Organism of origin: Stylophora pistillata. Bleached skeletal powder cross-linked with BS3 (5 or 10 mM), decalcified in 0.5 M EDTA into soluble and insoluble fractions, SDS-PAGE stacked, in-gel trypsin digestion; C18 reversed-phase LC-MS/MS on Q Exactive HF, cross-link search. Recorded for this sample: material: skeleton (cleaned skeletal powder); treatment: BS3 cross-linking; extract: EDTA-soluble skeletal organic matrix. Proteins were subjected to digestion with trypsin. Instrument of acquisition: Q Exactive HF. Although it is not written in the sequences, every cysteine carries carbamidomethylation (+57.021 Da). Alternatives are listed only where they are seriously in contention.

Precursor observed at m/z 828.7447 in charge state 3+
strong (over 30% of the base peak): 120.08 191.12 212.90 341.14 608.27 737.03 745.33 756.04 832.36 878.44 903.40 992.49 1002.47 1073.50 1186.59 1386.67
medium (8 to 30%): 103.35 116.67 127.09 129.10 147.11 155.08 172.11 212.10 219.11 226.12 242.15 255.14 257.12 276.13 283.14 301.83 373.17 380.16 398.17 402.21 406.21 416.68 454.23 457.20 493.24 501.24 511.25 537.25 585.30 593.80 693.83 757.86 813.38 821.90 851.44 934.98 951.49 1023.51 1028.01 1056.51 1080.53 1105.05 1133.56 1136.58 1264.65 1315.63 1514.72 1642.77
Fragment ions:
immonium F	120.08
GP-CO internal	127.09
y1-H2O	129.10
y1	147.11
GP internal	155.08
a2	191.12
GPG internal	212.10
b2	219.11
PGA internal	226.12
LQ internal	242.15
QQ internal	257.12
b3	276.13
GPGA internal	283.14
PGAD internal	341.14
y6 2+	373.17
y3	406.21
y7 2+	416.68
PGADI internal	454.23
QQAE internal	457.20
b6	501.24
y10 2+	537.25
y11 2+	593.80
y5	608.27
y13 2+	693.83
y21 3+	737.03
y6	745.33
y22 3+	756.04
y14 2+	757.86
y15-NH3 2+	813.38
y15 2+	821.90
y7	832.36
y16 2+	878.44
y8	903.40
y17 2+	934.98
y18 2+	992.49
y9	1002.47
y19 2+	1028.01
y20 2+	1056.51
y10	1073.50
y21 2+	1105.05
y22 2+	1133.56
y11	1186.59
y12	1315.63
y13	1386.67
y14	1514.72
y15	1642.77
Putative IDs:
#1 AFGPGADILQQAELAVASHSDCVK: very strong
PTMs: only the fixed ones
Molecular formula: C107H170N30O36S
Monoisotopic mass: 2483.2115 Da
Error: +0.3 ppm
Explained intensity: 81%
Bond coverage: 20 of 23
Protein match: Transmembrane protease serine 9 (TMPRSS9, A0A2B4SA38)